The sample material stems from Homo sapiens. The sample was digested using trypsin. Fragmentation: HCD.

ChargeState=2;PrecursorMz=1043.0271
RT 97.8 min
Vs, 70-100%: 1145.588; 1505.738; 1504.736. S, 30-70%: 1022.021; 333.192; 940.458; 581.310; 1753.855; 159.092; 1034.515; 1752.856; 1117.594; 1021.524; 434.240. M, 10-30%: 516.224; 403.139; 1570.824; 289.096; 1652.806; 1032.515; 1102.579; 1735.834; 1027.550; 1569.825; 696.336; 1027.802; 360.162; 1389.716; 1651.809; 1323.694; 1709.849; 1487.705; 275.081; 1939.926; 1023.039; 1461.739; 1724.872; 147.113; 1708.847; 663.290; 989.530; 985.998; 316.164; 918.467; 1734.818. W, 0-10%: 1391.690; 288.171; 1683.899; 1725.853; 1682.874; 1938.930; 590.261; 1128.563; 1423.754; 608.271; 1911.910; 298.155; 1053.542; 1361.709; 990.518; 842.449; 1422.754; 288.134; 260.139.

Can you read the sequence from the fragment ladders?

Precursor (2+) at m/z 1043.0271: neutral mass 2084.040 Da.

The y ladder begins at 19.018 (water plus a proton) and is read from the C-terminus:
y1 147.113: +128.095 = K
y2 333.192: +186.079 = W
y3 434.240: +101.048 = T
y4 581.310: +147.070 = F
y5 696.336: +115.026 = D
y7 940.458: +244.122 = a gap, perhaps F + P, or L/I + M
y8 1053.542: +113.084 = L/I
y10 1323.694: +270.152 = a gap, perhaps N + R
y11 1422.754: +99.060 = V
y12 1569.825: +147.071 = F
Delta (MH+ - last y): 515.22 = an unread stretch

Take a proton (1.007) as the start and read the b series from the N-terminus:
b2 275.081: +274.074 = a gap, perhaps C(+57.02) + N
b3 403.139: +128.058 = Q
b4 516.224: +113.085 = L/I
b5 663.290: +147.066 = F
b7 918.467: +255.177 = a gap, perhaps R + V
b8 1032.515: +114.048 = N
b9 1145.588: +113.073 = L/I
b11 1389.716: +244.128 = a gap, perhaps F + P, or L/I + M
b12 1504.736: +115.020 = D
b13 1651.809: +147.073 = F
b14 1752.856: +101.047 = T
b15 1938.930: +186.074 = W
Difference between MH+ less water and the last b ion: 128.11 = K

The complement of y 1323.694 lies 156.11 from b 918.467: R

The steps fix <gap 274.074>QLFVRNL<gap 244.128>DFTWK, where a mass stands for residues that they leave open. Leu and Ile weigh the same, so both are written L.

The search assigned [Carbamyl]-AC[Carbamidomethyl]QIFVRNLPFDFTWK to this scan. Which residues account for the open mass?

The gap of 274.074 is [Carbamyl]-AC[Carbamidomethyl], calculated 274.074.
The gap of 244.128 is PF, calculated 244.121.
Whole peptide: calculated 2084.030 Da, measured 2084.040.

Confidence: 0.99
Peak identities: y1 at 147.113; immonium W at 159.092; int TW-CO at 260.139; b2 at 275.081; int TW at 288.134; int C[Carbamidomethyl]Q at 289.096; y2-NH3 at 316.164; y2 at 333.192; b3 at 403.139; y3 at 434.240; b4 at 516.224; y4 at 581.310; int PFDFT at 608.271; b5 at 663.290; y5 at 696.336; b7 at 918.467; y7 at 940.458; y15(2+) at 985.998; b8 at 1032.515; prec-NH3(2+) at 1034.515; y8 at 1053.542; a9 at 1117.594; b9-NH3 at 1128.563; b9 at 1145.588; y10 at 1323.694; a11 at 1361.709; b11 at 1389.716; y11 at 1422.754; y11 13C at 1423.754; b12-NH3 at 1487.705; b12 at 1504.736; b12 13C at 1505.738; y12 at 1569.825; y12 13C at 1570.824; b13 at 1651.809; b13 13C at 1652.806; b14-NH3 at 1735.834; b14 at 1752.856; b14 13C at 1753.855; b15 at 1938.930; b15 13C at 1939.926